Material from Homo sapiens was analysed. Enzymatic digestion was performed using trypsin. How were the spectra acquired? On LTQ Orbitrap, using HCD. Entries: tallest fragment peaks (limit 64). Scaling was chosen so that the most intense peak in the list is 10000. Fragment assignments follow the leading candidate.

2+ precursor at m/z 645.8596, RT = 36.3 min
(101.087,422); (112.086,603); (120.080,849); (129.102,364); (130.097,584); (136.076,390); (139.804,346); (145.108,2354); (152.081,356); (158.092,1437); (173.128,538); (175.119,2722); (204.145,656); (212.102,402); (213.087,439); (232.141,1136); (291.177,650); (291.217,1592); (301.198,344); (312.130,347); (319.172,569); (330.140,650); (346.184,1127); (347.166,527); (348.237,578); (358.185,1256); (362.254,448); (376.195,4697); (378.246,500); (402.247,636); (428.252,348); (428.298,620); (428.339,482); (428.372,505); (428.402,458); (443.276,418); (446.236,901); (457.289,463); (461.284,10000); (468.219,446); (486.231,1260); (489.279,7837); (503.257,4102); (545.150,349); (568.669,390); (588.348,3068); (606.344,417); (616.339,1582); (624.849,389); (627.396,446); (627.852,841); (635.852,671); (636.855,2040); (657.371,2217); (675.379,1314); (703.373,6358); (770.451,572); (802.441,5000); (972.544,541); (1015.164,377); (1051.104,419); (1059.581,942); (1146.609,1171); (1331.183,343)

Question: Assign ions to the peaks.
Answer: y1 +R = 175.12, y3 +GD = 347.17, y4 +V = 446.24, y5 +G = 503.26, y6 +L = 616.34, y7 +S = 703.37, y8 +V = 802.44, y10 +GI = 972.54, y11 +S = 1059.58, b1 +[iTRAQ4plex]-S = 232.14, b2 +S = 319.17, b3 +G = 376.20, b4 +I = 489.28, b5 +V = 588.35, b6 +S = 675.38, y1-NH3 = 158.09, y3-NH3 = 330.14, y5-NH3 = 486.23, b3-H2O = 358.19, b6-H2O = 657.37, b7-H2O = 770.45, a1 = 204.15, a2 = 291.18, a4 = 461.28, precursor-H2O++ = 636.86, immonium R-NH3 = 112.09, whole tag = 145.11

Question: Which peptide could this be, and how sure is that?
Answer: [iTRAQ4plex]-SSGIVSLGVGDR (99%)

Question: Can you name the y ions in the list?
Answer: y1, y3, y4, y5, y6, y7, y8, y10 and y11.